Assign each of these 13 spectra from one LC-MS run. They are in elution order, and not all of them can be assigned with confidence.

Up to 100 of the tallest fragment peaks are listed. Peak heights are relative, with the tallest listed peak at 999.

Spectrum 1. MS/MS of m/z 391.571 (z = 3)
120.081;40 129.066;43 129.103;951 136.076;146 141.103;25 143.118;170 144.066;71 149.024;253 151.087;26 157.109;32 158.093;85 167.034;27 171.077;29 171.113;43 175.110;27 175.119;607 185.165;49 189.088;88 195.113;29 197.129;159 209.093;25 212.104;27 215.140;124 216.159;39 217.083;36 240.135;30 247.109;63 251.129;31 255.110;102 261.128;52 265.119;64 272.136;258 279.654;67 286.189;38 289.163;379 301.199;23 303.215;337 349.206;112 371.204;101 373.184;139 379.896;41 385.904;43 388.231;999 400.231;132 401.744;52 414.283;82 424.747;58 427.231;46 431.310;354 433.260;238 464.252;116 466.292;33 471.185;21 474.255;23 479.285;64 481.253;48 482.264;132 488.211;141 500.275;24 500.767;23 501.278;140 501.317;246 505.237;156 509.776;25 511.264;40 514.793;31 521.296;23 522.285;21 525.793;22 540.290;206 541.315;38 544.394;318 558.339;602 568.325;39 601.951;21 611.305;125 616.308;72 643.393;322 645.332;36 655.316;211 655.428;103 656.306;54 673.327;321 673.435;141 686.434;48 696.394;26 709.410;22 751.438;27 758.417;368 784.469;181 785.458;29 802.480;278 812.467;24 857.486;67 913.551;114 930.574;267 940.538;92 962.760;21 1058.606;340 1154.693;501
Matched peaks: 175.119 [y1], 303.215 [y2], 431.310 [y3], 216.159 [y3(2+)], 544.394 [y4], 673.435 [y5], 802.480 [y6], 401.744 [y6(2+)], 930.574 [y7], 500.275 [b4], 157.109 [y1-H2O], 158.093 [y1-NH3], 286.189 [y2-NH3], 414.283 [y3-NH3], 655.428 [y5-H2O], 784.469 [y6-H2O], 785.458 [y6-NH3], 913.551 [y7-NH3], 482.264 [b4-H2O], 611.305 [b5-H2O], 215.140 [a2]
Match: ELKEELKKR - 0.90

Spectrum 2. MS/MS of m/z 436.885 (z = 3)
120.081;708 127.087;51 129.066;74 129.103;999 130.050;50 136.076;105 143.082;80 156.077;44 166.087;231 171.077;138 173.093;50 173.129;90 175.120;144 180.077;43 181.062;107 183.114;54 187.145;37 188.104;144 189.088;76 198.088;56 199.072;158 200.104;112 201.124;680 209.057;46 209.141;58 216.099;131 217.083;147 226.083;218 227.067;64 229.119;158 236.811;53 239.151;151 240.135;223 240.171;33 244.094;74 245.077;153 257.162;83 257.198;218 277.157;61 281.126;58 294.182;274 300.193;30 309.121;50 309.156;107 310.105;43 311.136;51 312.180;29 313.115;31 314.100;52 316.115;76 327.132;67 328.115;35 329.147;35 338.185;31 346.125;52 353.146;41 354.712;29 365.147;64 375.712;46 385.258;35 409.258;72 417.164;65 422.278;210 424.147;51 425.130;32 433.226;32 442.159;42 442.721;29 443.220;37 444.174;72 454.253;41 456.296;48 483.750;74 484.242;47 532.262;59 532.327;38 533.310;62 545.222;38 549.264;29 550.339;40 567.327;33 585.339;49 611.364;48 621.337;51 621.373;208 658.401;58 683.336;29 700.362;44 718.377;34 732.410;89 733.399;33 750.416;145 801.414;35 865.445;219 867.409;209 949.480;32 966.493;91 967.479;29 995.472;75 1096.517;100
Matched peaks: 166.087 [y1], 294.182 [y2], 422.278 [y3], 550.339 [y4], 621.373 [y5], 750.416 [y6], 375.712 [y6(2+)], 865.445 [y7], 433.226 [y7(2+)], 966.493 [y8], 483.750 [y8(2+)], 229.119 [b2], 277.157 [y2-NH3], 532.327 [y4-H2O], 533.310 [y4-NH3], 732.410 [y6-H2O], 532.262 [y9-NH3(2+)], 201.124 [a2], 311.136 [int. EAQ-H2O], 316.115 [int. DEA], 328.115 [int. TDE-H2O], 329.147 [int. EAQ], 346.125 [int. TDE], 385.258 [int. QKK], 417.164 [int. TDEA], 444.174 [int. DEAQ], 456.296 [int. AQKK], 120.081 [imm. F]
Match: VENTDEAQKKF - 0.99

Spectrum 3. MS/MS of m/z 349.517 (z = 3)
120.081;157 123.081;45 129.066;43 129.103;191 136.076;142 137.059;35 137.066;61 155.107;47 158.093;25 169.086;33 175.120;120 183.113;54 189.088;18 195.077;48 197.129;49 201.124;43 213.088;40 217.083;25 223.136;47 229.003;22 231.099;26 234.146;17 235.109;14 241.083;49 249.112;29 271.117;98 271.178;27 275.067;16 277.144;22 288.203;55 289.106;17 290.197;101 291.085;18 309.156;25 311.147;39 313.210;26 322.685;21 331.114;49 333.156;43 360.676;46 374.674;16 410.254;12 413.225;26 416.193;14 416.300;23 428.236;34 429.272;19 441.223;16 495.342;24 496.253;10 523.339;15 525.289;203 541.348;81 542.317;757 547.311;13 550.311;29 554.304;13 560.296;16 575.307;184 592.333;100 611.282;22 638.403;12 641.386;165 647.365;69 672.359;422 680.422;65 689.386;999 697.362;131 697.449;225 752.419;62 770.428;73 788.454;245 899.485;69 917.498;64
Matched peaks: no ion series assigned
Match: not identified

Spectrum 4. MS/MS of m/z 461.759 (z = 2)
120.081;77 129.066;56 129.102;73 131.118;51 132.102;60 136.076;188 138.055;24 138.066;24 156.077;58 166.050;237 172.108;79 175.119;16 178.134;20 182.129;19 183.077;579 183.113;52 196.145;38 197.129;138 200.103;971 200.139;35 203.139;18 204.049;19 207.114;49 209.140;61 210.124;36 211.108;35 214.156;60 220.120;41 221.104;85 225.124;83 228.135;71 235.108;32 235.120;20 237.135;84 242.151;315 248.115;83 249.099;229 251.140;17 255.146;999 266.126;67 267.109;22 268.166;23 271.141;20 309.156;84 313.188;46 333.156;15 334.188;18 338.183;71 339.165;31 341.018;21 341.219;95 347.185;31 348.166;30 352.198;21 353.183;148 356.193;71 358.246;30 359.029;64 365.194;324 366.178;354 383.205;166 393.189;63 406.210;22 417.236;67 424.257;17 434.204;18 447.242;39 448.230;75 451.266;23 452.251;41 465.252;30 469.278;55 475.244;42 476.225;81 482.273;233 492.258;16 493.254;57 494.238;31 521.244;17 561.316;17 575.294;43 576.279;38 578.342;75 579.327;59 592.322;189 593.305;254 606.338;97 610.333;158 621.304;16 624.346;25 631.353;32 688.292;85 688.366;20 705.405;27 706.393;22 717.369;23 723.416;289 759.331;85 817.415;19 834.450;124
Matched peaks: 255.146 [y2], 383.205 [y3], 482.273 [y4], 610.333 [y5], 723.416 [y6], 200.103 [b2], 313.188 [b3], 237.135 [y2-H2O], 365.194 [y3-H2O], 366.178 [y3-NH3], 593.305 [y5-NH3], 706.393 [y6-NH3], 834.450 [y7-NH3], 183.077 [b2-NH3], 172.108 [a2], 200.139 [int. QV-CO], 214.156 [int. QI-CO], 228.135 [int. QV], 242.151 [int. QI], 266.126 [int. QH], 341.219 [int. IQV], 356.193 [int. QVQ], 469.278 [int. QIQV], 493.254 [int. QVQH]
Match: AQIQVQHV - 0.95

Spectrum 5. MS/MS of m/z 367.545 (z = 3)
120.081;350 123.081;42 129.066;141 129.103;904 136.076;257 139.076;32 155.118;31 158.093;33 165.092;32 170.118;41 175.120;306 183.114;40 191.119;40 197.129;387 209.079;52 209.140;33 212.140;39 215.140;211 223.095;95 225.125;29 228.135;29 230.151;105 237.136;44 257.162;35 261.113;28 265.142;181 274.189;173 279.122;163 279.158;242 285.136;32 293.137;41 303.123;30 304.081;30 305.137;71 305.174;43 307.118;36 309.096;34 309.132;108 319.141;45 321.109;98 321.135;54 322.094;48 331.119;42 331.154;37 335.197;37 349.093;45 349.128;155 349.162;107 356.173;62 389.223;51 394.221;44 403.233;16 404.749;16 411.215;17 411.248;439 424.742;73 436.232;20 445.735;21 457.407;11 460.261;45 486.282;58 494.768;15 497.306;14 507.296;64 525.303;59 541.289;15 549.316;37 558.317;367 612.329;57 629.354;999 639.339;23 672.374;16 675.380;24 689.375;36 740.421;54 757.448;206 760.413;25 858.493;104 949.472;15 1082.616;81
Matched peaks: 175.120 [y1], 274.189 [y2], 411.248 [y3], 558.317 [y4], 629.354 [y5], 757.448 [y6], 858.493 [y7], 158.093 [y1-NH3], 257.162 [y2-NH3], 394.221 [y3-NH3], 541.289 [y4-NH3], 612.329 [y5-NH3], 740.421 [y6-NH3], 225.125 [b2-H2O], 525.303 [b5-H2O], 672.374 [b6-H2O], 215.140 [a2], 209.140 [int. HV-CO], 212.140 [int. TK-H2O], 230.151 [int. TK], 237.136 [int. HV], 285.136 [int. FH], 356.173 [int. AFH], 120.081 [imm. F]
Match: EITKAFHVR - 0.99

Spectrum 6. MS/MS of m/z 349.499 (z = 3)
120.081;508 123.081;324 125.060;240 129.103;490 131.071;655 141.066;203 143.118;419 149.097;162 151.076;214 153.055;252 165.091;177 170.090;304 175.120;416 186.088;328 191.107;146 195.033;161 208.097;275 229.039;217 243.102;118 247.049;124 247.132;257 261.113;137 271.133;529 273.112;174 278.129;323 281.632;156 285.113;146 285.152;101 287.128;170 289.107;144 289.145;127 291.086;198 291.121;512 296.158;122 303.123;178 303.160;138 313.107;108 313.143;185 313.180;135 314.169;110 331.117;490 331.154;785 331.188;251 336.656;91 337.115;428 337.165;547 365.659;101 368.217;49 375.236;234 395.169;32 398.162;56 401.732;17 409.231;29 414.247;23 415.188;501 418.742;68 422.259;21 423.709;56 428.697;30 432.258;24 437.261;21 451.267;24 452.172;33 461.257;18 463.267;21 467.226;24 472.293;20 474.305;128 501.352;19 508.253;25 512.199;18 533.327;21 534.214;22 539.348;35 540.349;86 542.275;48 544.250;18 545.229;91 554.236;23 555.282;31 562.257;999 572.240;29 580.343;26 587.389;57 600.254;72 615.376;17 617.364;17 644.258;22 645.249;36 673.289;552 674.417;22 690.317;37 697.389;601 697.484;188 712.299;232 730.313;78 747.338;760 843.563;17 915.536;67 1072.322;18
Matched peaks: 175.120 [y1], 278.129 [y2], 415.188 [y3], 208.097 [y3(2+)], 562.257 [y4], 281.632 [y4(2+)], 690.317 [y5], 747.338 [y6], 398.162 [y3-NH3], 544.250 [y4-H2O], 545.229 [y4-NH3], 673.289 [y5-NH3], 730.313 [y6-NH3], 365.659 [y6-NH3(2+)], 467.226 [b5-H2O], 120.081 [imm. F]
Match: EGIGQFHCR - 0.99

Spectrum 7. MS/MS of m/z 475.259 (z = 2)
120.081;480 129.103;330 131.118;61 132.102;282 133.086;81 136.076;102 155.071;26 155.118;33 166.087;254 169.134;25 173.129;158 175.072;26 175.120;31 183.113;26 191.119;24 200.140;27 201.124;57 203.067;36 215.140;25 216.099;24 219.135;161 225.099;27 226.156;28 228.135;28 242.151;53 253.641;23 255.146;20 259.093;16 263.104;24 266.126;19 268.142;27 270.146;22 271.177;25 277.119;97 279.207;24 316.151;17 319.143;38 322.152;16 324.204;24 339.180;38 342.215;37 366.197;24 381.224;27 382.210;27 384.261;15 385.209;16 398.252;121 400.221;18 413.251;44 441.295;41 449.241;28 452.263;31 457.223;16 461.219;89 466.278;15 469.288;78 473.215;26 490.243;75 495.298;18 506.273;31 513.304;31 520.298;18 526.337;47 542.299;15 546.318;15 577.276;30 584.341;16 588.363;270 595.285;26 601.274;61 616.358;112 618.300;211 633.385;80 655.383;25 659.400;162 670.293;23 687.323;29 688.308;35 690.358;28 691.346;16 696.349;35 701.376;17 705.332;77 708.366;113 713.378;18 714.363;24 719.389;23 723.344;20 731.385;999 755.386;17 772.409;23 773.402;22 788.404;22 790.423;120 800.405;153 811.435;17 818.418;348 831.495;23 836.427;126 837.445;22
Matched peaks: 132.102 [y1], 219.135 [y2], 708.366 [y6], 836.427 [y7], 242.151 [b2], 398.252 [b3], 469.288 [b4], 616.358 [b5], 731.385 [b6], 366.197 [b6(2+)], 818.418 [b7], 201.124 [y2-H2O], 316.151 [y3-H2O], 690.358 [y6-H2O], 691.346 [y6-NH3], 381.224 [b3-NH3], 452.263 [b4-NH3], 713.378 [b6-H2O], 714.363 [b6-NH3], 800.405 [b7-H2O], 441.295 [a4], 588.363 [a5], 790.423 [a7], 175.072 [int. DS-CO], 203.067 [int. DS], 263.104 [int. FD], 490.243 [int. RAFD], 120.081 [imm. F]
Match: LQRAFDSI - 0.95

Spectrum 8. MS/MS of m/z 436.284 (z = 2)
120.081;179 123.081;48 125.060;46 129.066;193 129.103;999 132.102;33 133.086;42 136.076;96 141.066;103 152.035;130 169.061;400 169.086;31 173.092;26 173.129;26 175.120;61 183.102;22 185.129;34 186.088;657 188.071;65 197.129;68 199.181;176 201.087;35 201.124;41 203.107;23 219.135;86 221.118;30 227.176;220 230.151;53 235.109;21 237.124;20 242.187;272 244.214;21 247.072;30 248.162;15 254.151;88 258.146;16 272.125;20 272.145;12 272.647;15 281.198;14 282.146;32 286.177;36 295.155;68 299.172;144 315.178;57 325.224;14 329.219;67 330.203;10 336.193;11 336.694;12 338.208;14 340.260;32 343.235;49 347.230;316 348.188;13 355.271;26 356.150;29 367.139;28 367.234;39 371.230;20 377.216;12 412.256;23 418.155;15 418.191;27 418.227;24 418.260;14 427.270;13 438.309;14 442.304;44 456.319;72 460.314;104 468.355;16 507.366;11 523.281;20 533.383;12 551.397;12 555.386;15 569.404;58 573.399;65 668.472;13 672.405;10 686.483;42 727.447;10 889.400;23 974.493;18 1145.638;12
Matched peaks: 219.135 [y2], 347.230 [y3], 460.314 [y4], 573.399 [y5], 686.483 [y6], 186.088 [b2], 299.172 [b3], 412.256 [b4], 201.124 [y2-H2O], 329.219 [y3-H2O], 330.203 [y3-NH3], 442.304 [y4-H2O], 555.386 [y5-H2O], 668.472 [y6-H2O], 169.061 [b2-NH3], 282.146 [b3-NH3], 325.224 [int. IKT-H2O], 340.260 [int. LLI], 343.235 [int. IKT], 355.271 [int. LIK], 456.319 [int. LIKT], 468.355 [int. LLIK]
Match: GQLLIKTV - 0.95

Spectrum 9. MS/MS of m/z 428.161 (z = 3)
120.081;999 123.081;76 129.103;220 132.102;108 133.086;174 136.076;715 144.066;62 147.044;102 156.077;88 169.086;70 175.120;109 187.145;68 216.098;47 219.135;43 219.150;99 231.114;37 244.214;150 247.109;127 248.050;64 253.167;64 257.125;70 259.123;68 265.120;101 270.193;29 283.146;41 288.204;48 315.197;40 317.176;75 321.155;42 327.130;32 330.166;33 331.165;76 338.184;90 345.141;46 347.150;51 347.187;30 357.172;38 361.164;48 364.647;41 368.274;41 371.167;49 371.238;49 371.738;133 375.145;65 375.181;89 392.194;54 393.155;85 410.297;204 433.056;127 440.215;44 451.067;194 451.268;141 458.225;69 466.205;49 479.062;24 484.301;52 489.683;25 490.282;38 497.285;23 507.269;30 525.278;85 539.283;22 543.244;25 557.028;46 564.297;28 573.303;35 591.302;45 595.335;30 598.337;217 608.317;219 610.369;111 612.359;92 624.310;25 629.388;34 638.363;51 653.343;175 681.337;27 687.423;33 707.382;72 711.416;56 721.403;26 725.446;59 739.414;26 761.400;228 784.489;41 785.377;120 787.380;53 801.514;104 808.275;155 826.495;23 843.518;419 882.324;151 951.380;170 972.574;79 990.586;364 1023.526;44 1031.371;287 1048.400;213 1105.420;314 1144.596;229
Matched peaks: no ion series assigned
Match: no confident match

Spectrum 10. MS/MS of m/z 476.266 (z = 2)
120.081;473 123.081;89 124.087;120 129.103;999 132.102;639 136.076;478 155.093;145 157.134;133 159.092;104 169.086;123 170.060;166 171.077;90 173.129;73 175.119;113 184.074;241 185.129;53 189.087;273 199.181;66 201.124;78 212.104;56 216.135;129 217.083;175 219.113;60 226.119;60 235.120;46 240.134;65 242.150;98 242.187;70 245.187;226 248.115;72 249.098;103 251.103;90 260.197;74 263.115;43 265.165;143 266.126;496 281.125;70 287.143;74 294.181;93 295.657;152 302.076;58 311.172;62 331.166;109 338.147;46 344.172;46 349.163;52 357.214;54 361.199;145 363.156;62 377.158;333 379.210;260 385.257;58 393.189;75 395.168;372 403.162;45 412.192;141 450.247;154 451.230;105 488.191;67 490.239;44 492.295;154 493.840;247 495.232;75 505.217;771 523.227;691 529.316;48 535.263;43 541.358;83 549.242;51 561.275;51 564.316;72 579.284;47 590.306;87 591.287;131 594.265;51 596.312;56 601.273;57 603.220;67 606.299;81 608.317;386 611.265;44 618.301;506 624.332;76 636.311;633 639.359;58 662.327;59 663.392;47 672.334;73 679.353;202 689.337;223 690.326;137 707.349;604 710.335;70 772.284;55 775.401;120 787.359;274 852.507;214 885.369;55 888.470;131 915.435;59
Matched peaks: 132.102 [y1], 245.187 [y2], 185.129 [b2], 450.247 [b4], 579.284 [b5], 707.349 [b6], 311.172 [y5-H2O(2+)], 561.275 [b5-H2O], 689.337 [b6-H2O], 690.326 [b6-NH3], 157.134 [a2], 679.353 [a6]
Match: LAQHEQLL - 0.90; alternatively EQHQLALI - 0.05
More than one sequence is compatible with the scan.

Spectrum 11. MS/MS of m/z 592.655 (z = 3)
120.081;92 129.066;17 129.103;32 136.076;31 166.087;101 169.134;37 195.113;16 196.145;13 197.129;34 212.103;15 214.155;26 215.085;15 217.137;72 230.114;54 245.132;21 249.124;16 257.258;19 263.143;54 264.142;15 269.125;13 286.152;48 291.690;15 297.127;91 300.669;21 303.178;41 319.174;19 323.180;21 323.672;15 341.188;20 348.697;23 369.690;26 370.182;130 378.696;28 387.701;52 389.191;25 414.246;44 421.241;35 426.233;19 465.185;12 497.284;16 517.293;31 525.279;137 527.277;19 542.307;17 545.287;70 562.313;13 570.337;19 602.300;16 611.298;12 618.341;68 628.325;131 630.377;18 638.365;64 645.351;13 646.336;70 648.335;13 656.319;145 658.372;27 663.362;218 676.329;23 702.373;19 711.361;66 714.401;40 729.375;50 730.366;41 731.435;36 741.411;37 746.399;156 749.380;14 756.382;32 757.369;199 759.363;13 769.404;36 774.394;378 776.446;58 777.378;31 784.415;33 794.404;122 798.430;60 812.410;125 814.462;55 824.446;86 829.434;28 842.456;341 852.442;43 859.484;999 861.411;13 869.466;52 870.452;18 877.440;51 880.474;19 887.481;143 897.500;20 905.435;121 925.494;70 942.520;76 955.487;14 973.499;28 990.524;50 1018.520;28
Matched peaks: no ion series assigned
Match: no peptide assigned

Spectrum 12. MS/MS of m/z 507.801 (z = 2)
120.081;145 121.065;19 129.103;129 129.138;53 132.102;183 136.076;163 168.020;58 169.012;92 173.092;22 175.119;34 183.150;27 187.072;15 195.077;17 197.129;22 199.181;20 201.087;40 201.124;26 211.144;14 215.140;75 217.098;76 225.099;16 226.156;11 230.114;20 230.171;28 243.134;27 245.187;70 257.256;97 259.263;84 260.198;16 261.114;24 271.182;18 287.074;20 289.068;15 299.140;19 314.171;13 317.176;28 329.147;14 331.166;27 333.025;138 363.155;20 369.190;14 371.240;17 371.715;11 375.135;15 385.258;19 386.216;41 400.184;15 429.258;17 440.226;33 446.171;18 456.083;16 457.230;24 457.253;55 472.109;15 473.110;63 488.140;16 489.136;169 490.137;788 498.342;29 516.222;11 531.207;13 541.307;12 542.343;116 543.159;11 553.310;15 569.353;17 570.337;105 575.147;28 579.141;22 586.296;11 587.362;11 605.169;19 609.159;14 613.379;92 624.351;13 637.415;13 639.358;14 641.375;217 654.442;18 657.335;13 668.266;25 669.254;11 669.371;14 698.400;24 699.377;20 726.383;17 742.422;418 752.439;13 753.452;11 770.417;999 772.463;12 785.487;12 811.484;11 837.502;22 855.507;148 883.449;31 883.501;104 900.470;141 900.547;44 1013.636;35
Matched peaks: 132.102 [y1], 245.187 [y2], 785.487 [y7], 230.114 [b2], 386.216 [b3], 457.253 [b4], 570.337 [b5], 641.375 [b6], 770.417 [b7], 883.501 [b8], 369.190 [b3-NH3], 440.226 [b4-NH3], 553.310 [b5-NH3], 624.351 [b6-NH3], 429.258 [a4], 542.343 [a5], 613.379 [a6], 742.422 [a7], 855.507 [a8], 314.171 [int. IAE]
Match: TQRAIAELI - 0.95

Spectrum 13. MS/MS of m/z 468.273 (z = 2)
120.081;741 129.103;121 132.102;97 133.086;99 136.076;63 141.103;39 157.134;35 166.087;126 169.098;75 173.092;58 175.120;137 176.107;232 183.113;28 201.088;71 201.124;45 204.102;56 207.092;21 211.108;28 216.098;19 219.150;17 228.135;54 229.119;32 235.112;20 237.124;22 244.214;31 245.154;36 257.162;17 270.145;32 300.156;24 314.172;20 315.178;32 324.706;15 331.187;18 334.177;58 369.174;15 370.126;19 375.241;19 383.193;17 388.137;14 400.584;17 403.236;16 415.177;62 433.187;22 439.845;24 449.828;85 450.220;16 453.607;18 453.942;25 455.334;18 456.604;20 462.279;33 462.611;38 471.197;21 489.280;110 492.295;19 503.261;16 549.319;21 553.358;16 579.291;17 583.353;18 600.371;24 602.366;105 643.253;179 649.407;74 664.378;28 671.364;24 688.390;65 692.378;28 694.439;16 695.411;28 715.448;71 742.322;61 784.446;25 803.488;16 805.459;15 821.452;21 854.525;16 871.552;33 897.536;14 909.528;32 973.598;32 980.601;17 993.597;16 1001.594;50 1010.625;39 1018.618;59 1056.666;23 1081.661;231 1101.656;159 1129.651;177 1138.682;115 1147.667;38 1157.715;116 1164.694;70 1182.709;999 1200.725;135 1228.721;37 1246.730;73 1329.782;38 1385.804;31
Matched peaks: no ion series assigned
Match: none found

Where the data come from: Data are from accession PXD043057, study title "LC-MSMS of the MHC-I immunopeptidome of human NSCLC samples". The sample was sourced from Homo sapiens. Sample conditions: material: lung tumor tissue; clinical group: non-small cell lung carcinoma; extract: MHC class I immunoprecipitation (W6/32), eluted peptides. Digestion enzyme: none used. Analysis was carried out on orbitrap.